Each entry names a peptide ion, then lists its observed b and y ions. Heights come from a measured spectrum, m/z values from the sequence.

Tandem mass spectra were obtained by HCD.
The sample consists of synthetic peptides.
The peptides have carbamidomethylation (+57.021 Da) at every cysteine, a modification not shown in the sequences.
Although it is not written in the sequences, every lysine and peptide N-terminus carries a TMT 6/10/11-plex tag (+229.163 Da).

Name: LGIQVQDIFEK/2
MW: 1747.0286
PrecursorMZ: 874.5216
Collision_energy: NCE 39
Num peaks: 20
343.254 62 b1
376.276 100 y1
400.276 90 b2
505.318 41 y2
513.360 67 b3
641.418 90 b4
652.387 49 y3
740.487 35 b5
765.471 51 y4
868.545 16 b6
880.498 24 y5
983.572 66 b7
1008.556 22 y6
1096.656 14 b8
1107.625 18 y7
1235.683 10 y8
1243.725 6 b9
1348.767 3 y9
1372.767 6 b10
1405.789 7 y10

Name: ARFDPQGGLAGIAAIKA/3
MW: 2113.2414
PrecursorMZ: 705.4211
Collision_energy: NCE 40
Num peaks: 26
229.158 5 b2^2
301.207 1 b1
302.692 1 b3^2
360.206 100 b4^2
408.732 1 b5^2
447.313 27 y2
457.308 2 b2
472.761 4 b6^2
501.272 4 b7^2
529.783 20 b8^2
560.397 14 y3
586.325 15 b9^2
621.843 12 b10^2
631.434 18 y4
650.354 25 b11^2
702.471 18 y5
706.896 5 b12^2
719.404 23 b4
742.415 4 b13^2
777.933 2 b14^2
815.555 2 y6
872.577 7 y7
943.614 3 y8
1058.558 4 b8
1299.701 4 b11
1395.852 2 y13

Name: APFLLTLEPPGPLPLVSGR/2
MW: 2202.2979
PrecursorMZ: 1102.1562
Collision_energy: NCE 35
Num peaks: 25
175.119 2 y1
232.140 1 y2
301.207 34 b1
319.172 3 y3
398.260 3 b2
418.241 1 y4
545.328 16 b3
628.378 6 y6
658.413 20 b4
771.497 19 b5
838.515 2 y8
872.544 14 b6
895.536 4 y9
985.628 9 b7
992.589 8 y10
1089.641 100 y11
1114.671 31 b8
1211.724 2 b9
1218.684 12 y12
1331.768 10 y13
1432.816 19 y14
1545.900 12 y15
1658.984 4 y16
1806.052 2 y17
1903.105 20 y18

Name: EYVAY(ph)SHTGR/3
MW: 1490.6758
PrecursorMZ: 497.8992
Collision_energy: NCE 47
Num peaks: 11
175.119 48 y1
232.140 21 y2
235.627 6 y4^2
333.188 36 y3
359.213 100 b1
470.247 13 y4
522.276 73 b2
557.279 15 y5
621.345 31 b3
692.382 14 b4
800.309 4 y6

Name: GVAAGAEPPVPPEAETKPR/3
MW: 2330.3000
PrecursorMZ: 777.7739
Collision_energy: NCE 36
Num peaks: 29
175.119 1 y1
272.172 3 y2
287.192 2 b1
365.742 2 y4^2
386.260 6 b2
457.297 7 b3
465.782 4 y6^2
528.334 9 b4
530.303 2 y7^2
578.830 22 y8^2
585.356 17 b5
627.356 88 y9^2
629.430 2 y3
656.393 28 b6
725.417 2 y11^2
730.477 4 y4
773.943 18 y12^2
785.435 100 b7
859.520 2 y5
882.488 8 b8
930.557 6 y6
979.541 1 b9
1059.600 3 y7
1078.609 12 b10
1156.652 23 y8
1253.705 60 y9
1352.774 3 y10
1449.826 7 y11
1546.879 3 y12

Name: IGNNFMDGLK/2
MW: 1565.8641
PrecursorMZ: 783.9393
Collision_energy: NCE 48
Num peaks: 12
343.254 78 b1
376.276 100 y1
400.276 46 b2
489.360 15 y2
514.319 50 b3
546.381 95 y3
628.362 67 b4
661.408 17 y4
792.449 11 y5
906.471 6 b6
1021.497 18 b7
1078.519 5 b8

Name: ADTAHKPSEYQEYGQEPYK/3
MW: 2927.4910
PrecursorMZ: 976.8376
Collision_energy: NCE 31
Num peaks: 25
376.276 23 y1
416.234 31 b2
541.822 85 b6^2
588.319 13 b4
636.392 100 y3
698.385 39 b9^2
725.378 19 b5
765.434 22 y4
779.917 24 b10^2
843.946 26 b11^2
893.493 8 y5
908.468 61 b12^2
923.938 20 y13^2
950.514 37 y6
989.999 33 b13^2
1018.510 18 b14^2
1102.567 24 y14^2
1113.578 32 y7
1147.061 80 b16^2
1171.097 16 y15^2
1242.620 17 y8
1257.139 33 y17^2
1314.653 8 y18^2
1370.679 9 y9
1846.870 12 y13

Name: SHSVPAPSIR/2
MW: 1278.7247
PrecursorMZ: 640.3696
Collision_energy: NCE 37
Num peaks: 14
175.119 7 y1
288.203 1 y2
317.202 3 b1
404.729 1 b6^2
454.261 3 b2
472.288 2 y4
496.772 1 b8^2
541.293 14 b3
543.325 1 y5
640.362 100 b4
739.446 1 y7
808.451 2 b6
826.478 3 y8
963.537 2 y9

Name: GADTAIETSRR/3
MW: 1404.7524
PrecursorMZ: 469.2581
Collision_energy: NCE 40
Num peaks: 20
175.119 89 y1
260.154 30 y4^2
287.192 7 b1
324.675 8 y5^2
331.220 3 y2
358.229 15 b2
381.217 12 y6^2
416.735 8 y7^2
418.252 4 y3
467.259 69 y8^2
473.256 100 b3
519.300 16 y4
524.773 4 y9^2
574.303 69 b4
616.328 22 b10^2
645.341 85 b5
648.342 25 y5
758.425 13 b6
761.426 4 y6
887.467 8 b7

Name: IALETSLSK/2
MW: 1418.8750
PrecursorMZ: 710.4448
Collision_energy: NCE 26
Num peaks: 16
343.254 100 b1
376.276 30 y1
414.291 68 b2
463.308 45 y2
527.375 50 b3
576.392 21 y3
656.418 63 b4
663.424 38 y4
757.466 25 b5
764.472 63 y5
844.498 17 b6
893.514 51 y6
957.582 18 b7
1006.598 36 y7
1044.614 14 b8
1077.635 79 y8

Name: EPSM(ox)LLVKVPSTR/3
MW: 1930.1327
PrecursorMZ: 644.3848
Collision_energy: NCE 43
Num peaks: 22
175.119 39 y1
276.167 5 y2
359.213 100 b1
363.199 3 y3
456.266 4 b2
458.793 7 y6^2
460.251 43 y4
508.327 10 y7^2
543.298 13 b3
559.320 17 y5
564.869 8 y8^2
621.411 8 y9^2
686.917 3 b8^2
690.333 8 b4
738.445 1 y11^2
786.971 3 y12^2
803.417 4 b5
879.018 1 b12^2
916.578 13 y6
1015.646 9 y7
1128.730 5 y8
1241.814 2 y9

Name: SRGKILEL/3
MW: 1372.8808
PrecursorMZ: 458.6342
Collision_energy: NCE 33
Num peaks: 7
132.102 100 y1
237.155 40 b2^2
261.145 20 y2
444.295 20 b4^2
529.350 20 y7^2
557.379 20 b6^2
621.900 40 b7^2